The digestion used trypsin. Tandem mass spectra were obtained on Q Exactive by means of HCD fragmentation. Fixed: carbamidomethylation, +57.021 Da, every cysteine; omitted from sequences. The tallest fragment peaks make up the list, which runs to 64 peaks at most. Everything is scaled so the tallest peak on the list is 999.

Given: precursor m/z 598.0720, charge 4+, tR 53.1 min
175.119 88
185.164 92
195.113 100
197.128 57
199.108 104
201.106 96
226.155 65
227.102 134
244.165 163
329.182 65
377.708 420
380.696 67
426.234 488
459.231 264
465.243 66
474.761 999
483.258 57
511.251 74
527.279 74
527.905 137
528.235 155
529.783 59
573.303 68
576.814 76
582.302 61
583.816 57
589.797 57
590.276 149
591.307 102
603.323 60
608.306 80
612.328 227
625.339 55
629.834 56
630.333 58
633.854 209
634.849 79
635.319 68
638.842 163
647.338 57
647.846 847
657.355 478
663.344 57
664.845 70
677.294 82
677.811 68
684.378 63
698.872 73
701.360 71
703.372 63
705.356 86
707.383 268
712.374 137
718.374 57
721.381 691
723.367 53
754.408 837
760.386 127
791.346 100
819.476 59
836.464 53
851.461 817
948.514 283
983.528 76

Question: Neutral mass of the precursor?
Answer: 2388.259 Da, calculated as (m/z − 1.00728) × 4.

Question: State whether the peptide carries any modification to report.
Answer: None.

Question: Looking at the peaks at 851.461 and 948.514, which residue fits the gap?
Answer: A residue mass of 97.053, that of proline (P), matches the observed gap of 97.053.

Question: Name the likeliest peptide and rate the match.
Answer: STNRPKPAGGSIGAFPPPPGSTAPK
Chance of being right: 99%
Other candidates: none found

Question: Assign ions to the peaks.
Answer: {"internal PP": 195.113, "y2-H2O": 226.155, "y2": 244.165, "y7 2+": 329.182, "y8 2+": 377.708, "y9 2+": 426.234, "b4": 459.231, "y10 2+": 474.761, "internal PAGGSI": 483.258, "internal PPGSTA": 511.251, "b11 2+": 527.279, "b12 2+": 583.816, "b13-H2O 2+": 603.323, "b13 2+": 612.328, "b14-H2O 2+": 638.842, "b14 2+": 647.846, "y7": 657.355, "b6": 684.378, "y15-H2O 2+": 703.372, "b15 2+": 721.381, "y8": 754.408, "y9": 851.461, "y10": 948.514}

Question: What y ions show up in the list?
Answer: y2, y7, y8, y9 and y10.